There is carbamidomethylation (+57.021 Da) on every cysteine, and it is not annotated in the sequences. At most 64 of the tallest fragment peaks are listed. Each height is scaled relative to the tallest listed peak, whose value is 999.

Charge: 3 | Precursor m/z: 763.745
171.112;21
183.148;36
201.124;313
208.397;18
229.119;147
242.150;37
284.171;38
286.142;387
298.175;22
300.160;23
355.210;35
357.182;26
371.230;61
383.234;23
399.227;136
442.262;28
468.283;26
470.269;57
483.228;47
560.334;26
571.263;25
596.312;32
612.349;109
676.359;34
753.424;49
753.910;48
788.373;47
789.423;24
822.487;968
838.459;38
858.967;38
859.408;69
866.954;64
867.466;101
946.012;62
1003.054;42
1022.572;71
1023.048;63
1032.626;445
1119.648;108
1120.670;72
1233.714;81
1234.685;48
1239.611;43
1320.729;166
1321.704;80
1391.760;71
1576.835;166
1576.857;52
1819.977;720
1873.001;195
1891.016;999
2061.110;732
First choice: DLGLASGVANASNSPIPLGSLAHK
Confidence: confident, 99%
Runners-up: n/a
Mods: none
Elemental formula: C99H165N29O33
Theoretical neutral mass: 2288.2125 Da
Cleavages seen: 16 of 23
Measured neutral mass: 2288.213 Da
Peak labels:
171.112;21 "int. LG"
183.148;36 "none"
201.124;313 "a2"
208.397;18 "none"
229.119;147 "b2"
242.150;37 "int. GLA"
284.171;38 "y2"
286.142;387 "b3"
298.175;22 "int. SPI"
300.160;23 "none"
355.210;35 "y3"
357.182;26 "none"
371.230;61 "a4"
383.234;23 "none"
399.227;136 "b4"
442.262;28 "none"
468.283;26 "y9(2+)"
470.269;57 "b5"
483.228;47 "none"
560.334;26 "y11(2+)"
571.263;25 "none"
596.312;32 "b7-18"
612.349;109 "y6"
676.359;34 "none"
753.424;49 "none"
753.910;48 "none"
788.373;47 "none"
789.423;24 "none"
822.487;968 "y8"
838.459;38 "y17(2+)"
858.967;38 "none"
859.408;69 "none"
866.954;64 "none"
867.466;101 "none"
946.012;62 "y20(2+)"
1003.054;42 "none"
1022.572;71 "none"
1023.048;63 "none"
1032.626;445 "y10"
1119.648;108 "y11"
1120.670;72 "none"
1233.714;81 "y12"
1234.685;48 "none"
1239.611;43 "b14-18"
1320.729;166 "y13"
1321.704;80 "none"
1391.760;71 "y14"
1576.835;166 "y16"
1576.857;52 "none"
1819.977;720 "y19"
1873.001;195 "y20-18"
1891.016;999 "y20"
2061.110;732 "y22"

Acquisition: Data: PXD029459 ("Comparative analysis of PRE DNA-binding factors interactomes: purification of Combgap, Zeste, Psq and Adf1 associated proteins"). Species: Drosophila melanogaster. Recorded for this sample: strain: S2 cells; material: nuclear extract; extract: immunoprecipitation eluate. Cleavage enzyme: trypsin. Instrument used: Orbitrap Fusion Lumos.